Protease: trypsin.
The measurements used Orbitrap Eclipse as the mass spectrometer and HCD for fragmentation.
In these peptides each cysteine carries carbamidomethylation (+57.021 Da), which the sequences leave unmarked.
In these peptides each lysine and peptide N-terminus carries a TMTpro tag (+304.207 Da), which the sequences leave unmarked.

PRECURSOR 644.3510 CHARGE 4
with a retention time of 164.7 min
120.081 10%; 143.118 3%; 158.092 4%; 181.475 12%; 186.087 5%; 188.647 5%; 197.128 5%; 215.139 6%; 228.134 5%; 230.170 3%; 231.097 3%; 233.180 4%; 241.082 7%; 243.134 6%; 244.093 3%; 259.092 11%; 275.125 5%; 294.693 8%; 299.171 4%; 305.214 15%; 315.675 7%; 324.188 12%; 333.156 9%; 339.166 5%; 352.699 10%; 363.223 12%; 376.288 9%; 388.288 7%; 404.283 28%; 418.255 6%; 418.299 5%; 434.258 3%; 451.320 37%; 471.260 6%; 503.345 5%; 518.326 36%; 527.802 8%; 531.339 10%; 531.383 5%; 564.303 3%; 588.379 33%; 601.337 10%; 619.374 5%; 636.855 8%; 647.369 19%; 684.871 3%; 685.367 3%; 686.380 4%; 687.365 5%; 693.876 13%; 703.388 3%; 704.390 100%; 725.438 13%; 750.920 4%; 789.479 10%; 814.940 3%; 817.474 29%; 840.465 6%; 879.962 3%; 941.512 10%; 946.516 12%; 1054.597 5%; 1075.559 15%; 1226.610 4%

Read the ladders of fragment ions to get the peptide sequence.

Given a precursor m/z of 644.3510 and a charge of 4+, the neutral mass equals 2573.375 Da.

y ladder, starting at 19.018 for water plus a proton, read from the C-terminus:
y1 451.320: +432.302 = K(+304.21)
y2 588.379: +137.059 = H
y3 725.438: +137.059 = H
y4 840.465: +115.027 = D
y5 941.512: +101.047 = T
y6 1054.597: +113.085 = L/I
From the last y ion up to MH+: 1519.79 = residues left unassigned

In the b series, reading runs from the N-terminus and begins at a proton (1.007):
b1 404.283: +403.276 = V with the terminal +304.21
b2 518.326: +114.043 = N
b3 647.369: +129.043 = E
b4 704.390: +57.021 = G
b5 817.474: +113.084 = L/I
b6 946.516: +129.042 = E
b7 1075.559: +129.043 = E

From b 1075.559, y 1054.597 and the neutral mass: 445.23 = residues left unassigned

Partial sequence: VNEGLEE<445.23>LTDHHK. Leu and Ile weigh the same, so both are written L.

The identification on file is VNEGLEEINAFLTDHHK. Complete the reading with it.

445.23 = INAF (calculated 445.233)
Peptide mass: 2573.373 Da (calculated).

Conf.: 0.99
Explained peaks: imm F (120.081); int(NA-CO) (158.092); int(NA) (186.087); int(LT-H2O) (197.128); int(LT) (215.139); int(IN) (228.134); int(EE-CO) (231.097); int(EE-H2O) (241.082); int(LE) (243.134); int(NE) (244.093); int(EE) (259.092); int(HH) (275.125); y(2)++ (294.693); int(INA) (299.171); cleaved tag (305.214); int(NAF) (333.156); y(3)++ (363.223); a(1) (376.288); b(1) (404.283); y(1) (451.320); y(5)++ (471.260); b(2) (518.326); y(6)++ (527.802); y(2) (588.379); y(7)++ (601.337); a(3) (619.374); y(8)++ (636.855); b(3) (647.369); y(9)-H2O++ (684.871); y(9)-NH3++ (685.367); b(4)-H2O (686.380); b(4)-NH3 (687.365); y(9)++ (693.876); b(4) (704.390); y(3) (725.438); a(5) (789.479); y(11)++ (814.940); b(5) (817.474); y(4) (840.465); y(5) (941.512); b(6) (946.516); y(6) (1054.597); b(7) (1075.559)